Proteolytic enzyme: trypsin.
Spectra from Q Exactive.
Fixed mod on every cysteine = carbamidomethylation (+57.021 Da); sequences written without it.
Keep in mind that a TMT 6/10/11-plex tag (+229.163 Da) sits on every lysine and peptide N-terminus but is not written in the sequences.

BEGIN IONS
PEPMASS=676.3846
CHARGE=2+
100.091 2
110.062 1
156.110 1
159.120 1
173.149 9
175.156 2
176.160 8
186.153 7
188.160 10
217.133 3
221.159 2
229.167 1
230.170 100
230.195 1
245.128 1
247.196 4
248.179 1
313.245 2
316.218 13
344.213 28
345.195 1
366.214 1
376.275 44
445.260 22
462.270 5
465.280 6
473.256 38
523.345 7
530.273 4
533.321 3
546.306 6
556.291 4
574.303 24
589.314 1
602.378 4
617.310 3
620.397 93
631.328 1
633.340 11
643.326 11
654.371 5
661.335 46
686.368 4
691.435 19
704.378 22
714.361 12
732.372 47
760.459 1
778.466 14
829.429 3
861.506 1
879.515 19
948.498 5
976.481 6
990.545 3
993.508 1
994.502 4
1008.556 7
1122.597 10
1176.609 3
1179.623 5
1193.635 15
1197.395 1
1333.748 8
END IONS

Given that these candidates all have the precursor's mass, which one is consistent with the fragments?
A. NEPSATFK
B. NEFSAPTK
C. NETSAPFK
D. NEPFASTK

C fits best. In terms of matched b and y ions, the counts are 8 for A, 6 for B, 13 for C and 6 for D.

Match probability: 99%
Annotation: 376.275 is y1, 523.345 is y2, 620.397 is y3, 691.435 is y4, 778.466 is y5, 879.515 is y6, 1008.556 is y7, 344.213 is b1, 473.256 is b2, 574.303 is b3, 661.335 is b4, 732.372 is b5, 829.429 is b6, 760.459 is y5-H2O, 861.506 is y6-H2O, 990.545 is y7-H2O, 556.291 is b3-H2O, 643.326 is b4-H2O, 714.361 is b5-H2O, 316.218 is a1, 445.260 is a2, 546.306 is a3, 633.340 is a4, 704.378 is a5, 217.133 is internal-PF-CO, 245.128 is internal-PF, 230.170 is whole tag